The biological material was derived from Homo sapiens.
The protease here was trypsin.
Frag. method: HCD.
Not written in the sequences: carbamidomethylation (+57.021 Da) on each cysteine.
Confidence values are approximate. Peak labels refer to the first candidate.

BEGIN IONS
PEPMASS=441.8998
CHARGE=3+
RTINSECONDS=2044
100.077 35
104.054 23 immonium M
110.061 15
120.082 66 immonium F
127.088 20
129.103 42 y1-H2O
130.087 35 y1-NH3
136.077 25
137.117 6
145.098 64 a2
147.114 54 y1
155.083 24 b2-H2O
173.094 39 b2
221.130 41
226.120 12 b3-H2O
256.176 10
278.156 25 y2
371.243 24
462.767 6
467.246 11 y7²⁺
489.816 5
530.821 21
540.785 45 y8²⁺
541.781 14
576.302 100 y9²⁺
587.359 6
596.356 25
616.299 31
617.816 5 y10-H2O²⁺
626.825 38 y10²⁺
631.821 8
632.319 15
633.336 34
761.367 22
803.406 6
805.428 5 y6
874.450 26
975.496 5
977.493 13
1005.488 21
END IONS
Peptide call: ATAFQREELMK, probability 99%
PTMs: none
Theoretical neutral mass: 1322.6653 Da
Error: +9.3 ppm
Share of listed intensity explained: 58%
Bond coverage: 7 of 10
Order not fixed by the main ion series: R6-L9